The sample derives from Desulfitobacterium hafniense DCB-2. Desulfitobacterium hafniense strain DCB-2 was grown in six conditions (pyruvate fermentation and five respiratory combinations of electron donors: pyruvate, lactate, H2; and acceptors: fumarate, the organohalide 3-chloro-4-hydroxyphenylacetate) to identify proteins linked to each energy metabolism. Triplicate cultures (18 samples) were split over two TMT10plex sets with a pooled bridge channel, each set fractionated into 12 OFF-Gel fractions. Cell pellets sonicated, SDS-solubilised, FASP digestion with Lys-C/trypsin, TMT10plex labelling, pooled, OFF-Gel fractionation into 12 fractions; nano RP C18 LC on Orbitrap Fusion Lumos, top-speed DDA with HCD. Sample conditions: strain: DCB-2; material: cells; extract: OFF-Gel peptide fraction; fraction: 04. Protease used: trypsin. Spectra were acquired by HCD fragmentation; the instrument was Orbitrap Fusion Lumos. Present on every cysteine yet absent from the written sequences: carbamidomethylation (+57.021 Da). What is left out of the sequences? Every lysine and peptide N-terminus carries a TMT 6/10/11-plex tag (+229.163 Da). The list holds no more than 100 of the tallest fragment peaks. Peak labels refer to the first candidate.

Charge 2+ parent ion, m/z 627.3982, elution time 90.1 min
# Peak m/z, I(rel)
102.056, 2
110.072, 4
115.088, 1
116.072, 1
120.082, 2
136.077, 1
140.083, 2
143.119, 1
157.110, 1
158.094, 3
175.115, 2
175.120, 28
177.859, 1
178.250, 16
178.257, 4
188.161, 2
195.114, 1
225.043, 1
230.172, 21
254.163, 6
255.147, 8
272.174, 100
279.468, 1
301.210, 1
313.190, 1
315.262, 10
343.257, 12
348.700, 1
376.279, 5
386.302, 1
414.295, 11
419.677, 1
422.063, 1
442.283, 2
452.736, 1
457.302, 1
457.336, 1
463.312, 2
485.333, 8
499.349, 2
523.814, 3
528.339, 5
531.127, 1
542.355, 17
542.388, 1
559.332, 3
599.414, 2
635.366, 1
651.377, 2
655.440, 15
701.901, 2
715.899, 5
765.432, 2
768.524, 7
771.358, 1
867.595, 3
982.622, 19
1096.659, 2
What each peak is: {"175.120": "y1 +R", "272.174": "y2 +P", "343.257": "b1 +I", "414.295": "b2 +A", "485.333": "b3 +A", "542.355": "b4 +G", "655.440": "b5 +I", "768.524": "b6 +I", "867.595": "b7 +V", "982.622": "b8 +D", "157.110": "y1-H2O", "158.094": "y1-NH3", "254.163": "y2-H2O", "255.147": "y2-NH3", "315.262": "a1", "386.302": "a2", "457.336": "a3", "313.190": "int. AAGI", "230.172": "tag ion"}
Candidate: IAAGIIVDPR - 0.99
Modifications: only the fixed ones
Chemical formula: C54[13C]4H101N14[15N]O15
Calculated mass: 1252.7706 Da
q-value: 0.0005
Cleavage: one end was not made by the enzyme
Order taken from the database: none